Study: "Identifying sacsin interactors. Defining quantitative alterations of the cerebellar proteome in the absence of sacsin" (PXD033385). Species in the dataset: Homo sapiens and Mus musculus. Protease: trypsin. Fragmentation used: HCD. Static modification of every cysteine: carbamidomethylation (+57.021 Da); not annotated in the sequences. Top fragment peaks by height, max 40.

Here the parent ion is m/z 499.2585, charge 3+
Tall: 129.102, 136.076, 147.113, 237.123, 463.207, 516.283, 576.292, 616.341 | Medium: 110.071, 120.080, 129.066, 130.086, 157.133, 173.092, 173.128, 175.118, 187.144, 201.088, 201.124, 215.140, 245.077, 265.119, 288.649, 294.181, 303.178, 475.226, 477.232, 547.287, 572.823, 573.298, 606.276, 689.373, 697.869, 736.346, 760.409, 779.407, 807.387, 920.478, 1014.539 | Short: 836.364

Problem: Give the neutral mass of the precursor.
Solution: M = (m/z − 1.00728) × 3 = 1494.754 Da.

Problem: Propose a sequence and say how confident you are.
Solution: KVEESYALLCQR
How sure: 0.99

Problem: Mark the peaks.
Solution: 175.118 is y1 | 303.178 is y2 | 463.207 is y3 | 576.292 is y4 | 288.649 is y4^2 | 689.373 is y5 | 760.409 is y6 | 573.298 is b5 | 736.346 is b6 | 807.387 is b7 | 920.478 is b8 | 136.076 is immonium Y

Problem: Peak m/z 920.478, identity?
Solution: The ion b8 gives the peak at m/z 920.478; it corresponds to the first 8 residues (KVEESYAL), charge 1+.

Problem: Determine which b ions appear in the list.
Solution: b5, b6, b7 and b8.

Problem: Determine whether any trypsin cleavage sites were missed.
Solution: 1 altogether: after K1.

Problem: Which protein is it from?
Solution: Rho guanine nucleotide exchange factor 12 (Arhgef12, Q8R4H2, Mus musculus), residues 1518 to 1529.